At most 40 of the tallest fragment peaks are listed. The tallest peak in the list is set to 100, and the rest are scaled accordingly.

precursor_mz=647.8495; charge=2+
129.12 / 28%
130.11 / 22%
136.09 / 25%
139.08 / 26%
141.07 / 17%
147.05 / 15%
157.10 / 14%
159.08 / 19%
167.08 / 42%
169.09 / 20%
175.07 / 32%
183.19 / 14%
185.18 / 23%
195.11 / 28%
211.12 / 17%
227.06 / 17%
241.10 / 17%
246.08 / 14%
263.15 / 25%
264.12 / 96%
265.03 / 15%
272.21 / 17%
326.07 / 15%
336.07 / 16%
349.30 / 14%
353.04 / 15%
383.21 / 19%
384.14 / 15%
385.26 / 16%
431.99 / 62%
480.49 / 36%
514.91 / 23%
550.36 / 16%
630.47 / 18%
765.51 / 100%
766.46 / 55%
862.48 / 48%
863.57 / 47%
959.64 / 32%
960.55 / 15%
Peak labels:
175.07 y1
385.26 y3
765.51 y7
383.21 y7 2+
862.48 y8
431.99 y8 2+
959.64 y9
480.49 y9 2+
169.09 b2
336.07 b3
157.10 y1-H2O
514.91 y10-H3PO4 2+
141.07 a2
766.46 y7 isotope
960.55 y9 isotope
Possible identities: {"APS(ph)PPPLGLPLR": "confident, 99%"}
Mods: phosphorylation on S3; Elemental formula: C57H96N15O17P; Share of listed intensity explained: 46%; Cleavages seen: 6 of 11

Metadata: Origin (species): Mus musculus. The instrument in this experiment was Orbitrap Fusion Lumos. Low-resolution MS/MS; allow 0.5 m/z on fragment masses.